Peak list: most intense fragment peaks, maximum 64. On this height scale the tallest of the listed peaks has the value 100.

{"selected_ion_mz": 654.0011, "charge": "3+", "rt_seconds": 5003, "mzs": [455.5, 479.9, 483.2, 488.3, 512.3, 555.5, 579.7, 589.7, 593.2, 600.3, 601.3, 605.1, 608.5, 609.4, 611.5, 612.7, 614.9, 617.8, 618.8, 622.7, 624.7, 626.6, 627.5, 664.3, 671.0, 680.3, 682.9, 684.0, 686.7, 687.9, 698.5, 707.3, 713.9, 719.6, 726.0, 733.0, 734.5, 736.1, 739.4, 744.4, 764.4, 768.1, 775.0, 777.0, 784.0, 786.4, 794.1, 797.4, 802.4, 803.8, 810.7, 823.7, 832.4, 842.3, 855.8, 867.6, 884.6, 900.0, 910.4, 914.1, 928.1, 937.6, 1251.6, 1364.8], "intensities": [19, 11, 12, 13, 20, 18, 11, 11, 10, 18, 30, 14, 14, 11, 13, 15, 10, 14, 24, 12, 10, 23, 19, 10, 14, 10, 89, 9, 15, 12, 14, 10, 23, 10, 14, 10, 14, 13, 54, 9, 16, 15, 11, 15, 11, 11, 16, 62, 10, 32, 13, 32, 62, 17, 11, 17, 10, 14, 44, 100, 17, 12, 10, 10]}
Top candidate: VPEGDVTVILNNLLEGYD [probable]
Chemical formula: C87H138N20O31; Calculated monoisotopic mass: 1958.9837 Da; Precursor mass error: -1.1 ppm; Share of listed intensity explained: 47%; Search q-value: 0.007; Precursor neutral mass: 1958.981 Da; Termini: one end was not made by the enzyme
Fragment annotation: 483.2: y4 | 512.3: b10 2+ | 626.6: b12 2+ | 680.3: b7-H2O | 682.9: b13 2+ | 698.5: b7 | 739.4: b14 2+ | 797.4: b8 | 803.8: b15 2+ | 823.7: b16-H2O 2+ or y7 | 832.4: b16 2+ | 910.4: b9 | 914.1: b17 2+ | 937.6: y8 | 1251.6: b12 | 1364.8: b13

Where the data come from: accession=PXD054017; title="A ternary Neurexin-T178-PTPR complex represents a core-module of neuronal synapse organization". Organisms in this study: Mus musculus and Rattus norvegicus. Sample conditions: material: brain membrane fraction; treatment: affinity purification with anti-GBRA1; method: Orbitrap Elite, CID top10. The enzyme used for digestion was trypsin. Fragment masses are of low resolution, good to about 0.5 m/z.